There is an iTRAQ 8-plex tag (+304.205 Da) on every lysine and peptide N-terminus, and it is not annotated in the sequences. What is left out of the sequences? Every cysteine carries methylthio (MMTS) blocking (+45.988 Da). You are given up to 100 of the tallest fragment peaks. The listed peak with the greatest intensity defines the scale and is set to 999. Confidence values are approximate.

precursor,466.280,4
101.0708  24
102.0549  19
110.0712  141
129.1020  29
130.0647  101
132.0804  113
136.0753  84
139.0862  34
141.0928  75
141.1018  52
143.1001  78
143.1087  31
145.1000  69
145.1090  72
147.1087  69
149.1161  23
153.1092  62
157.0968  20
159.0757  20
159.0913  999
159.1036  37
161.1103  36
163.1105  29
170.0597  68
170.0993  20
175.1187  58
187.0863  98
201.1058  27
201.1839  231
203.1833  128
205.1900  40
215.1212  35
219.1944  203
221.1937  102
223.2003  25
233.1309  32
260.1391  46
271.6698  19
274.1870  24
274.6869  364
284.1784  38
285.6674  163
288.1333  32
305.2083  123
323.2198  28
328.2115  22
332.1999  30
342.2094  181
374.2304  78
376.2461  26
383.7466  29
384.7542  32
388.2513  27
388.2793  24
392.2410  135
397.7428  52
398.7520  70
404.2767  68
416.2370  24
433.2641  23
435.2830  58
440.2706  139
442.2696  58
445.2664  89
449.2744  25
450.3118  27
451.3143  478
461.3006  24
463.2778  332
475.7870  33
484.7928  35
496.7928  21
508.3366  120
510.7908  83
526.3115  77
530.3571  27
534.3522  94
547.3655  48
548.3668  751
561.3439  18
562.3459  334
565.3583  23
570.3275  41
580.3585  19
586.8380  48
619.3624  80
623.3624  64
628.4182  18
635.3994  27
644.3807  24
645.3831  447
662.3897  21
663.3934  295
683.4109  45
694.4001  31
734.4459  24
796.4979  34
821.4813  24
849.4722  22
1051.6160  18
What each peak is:
101.0708  immonium Q
110.0712  immonium H
285.6674  b2(2+)
342.2094  b3(2+)
398.7520  b4(2+)
440.2706  b5-18(2+)
442.2696  b1
449.2744  b5(2+)
451.3143  y1
475.7870  b6-18(2+)
484.7928  b6(2+)
508.3366  y2
526.3115  b7-18(2+)
570.3275  b2
623.3624  y3
683.4109  b3
694.4001  y4
796.4979  b4
1051.6160  b7-18
Proposed peptides:
- HQLITATVADGK	0.99
Mods: only the fixed ones
Order taken from the database: T7-V8

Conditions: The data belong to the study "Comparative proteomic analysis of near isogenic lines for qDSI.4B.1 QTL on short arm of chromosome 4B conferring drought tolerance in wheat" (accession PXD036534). Organism: Triticum aestivum. Experimental condition: strain: near-isogenic line pair qDSI.4B.1-8; material: flag leaf; time: 7 days after anthesis; fraction: 8. The protein sample was treated with trypsin for digestion. Acquisition instrument: Q Exactive HF.